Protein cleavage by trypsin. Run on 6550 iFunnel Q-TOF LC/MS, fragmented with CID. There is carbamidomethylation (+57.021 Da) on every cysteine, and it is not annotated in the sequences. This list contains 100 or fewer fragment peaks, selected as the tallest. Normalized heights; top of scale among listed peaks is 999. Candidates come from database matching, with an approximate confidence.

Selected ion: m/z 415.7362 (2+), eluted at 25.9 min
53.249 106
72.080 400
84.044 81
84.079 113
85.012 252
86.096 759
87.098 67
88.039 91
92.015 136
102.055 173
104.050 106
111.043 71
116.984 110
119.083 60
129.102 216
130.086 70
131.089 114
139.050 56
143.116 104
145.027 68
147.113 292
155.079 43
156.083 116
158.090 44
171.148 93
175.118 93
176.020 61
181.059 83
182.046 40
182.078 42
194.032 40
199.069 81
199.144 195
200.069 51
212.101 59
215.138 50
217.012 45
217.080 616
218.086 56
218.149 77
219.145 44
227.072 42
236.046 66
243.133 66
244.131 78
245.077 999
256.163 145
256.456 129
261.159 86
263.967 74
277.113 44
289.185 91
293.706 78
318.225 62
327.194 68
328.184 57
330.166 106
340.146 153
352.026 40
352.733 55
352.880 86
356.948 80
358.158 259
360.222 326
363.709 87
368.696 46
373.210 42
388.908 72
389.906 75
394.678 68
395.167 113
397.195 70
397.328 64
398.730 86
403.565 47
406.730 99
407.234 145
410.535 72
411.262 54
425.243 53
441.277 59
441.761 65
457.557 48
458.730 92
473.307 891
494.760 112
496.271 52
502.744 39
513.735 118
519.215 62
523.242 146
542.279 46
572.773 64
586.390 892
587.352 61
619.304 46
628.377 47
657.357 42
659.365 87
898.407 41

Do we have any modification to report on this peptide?
No, none to report.

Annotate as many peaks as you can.
147.113 y1+; 218.149 y2+; 289.185 y3+; 360.222 y4+; 473.307 y5+; 586.390 y6+; 245.077 b2+; 358.158 b3+; 542.279 b5+; 129.102 y1-H2O+; 130.086 y1-NH3+; 340.146 b3-H2O+; 88.039 a1+; 217.080 a2+; 330.166 a3+; 406.730 precursor-H2O++; 215.138 internal EI-CO; 243.133 internal EI; 256.163 internal LAA; 84.044 Imm-E-H2O; 84.079 Imm-K-NH3; 86.096 Imm-L/I; 102.055 Imm-E

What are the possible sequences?
DEILAAAK (0.95)

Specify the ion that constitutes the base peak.
At m/z 245.077: b2+, corresponding to the first 2 residues (DE), charge 1+.

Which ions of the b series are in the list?
b2, b3 and b5.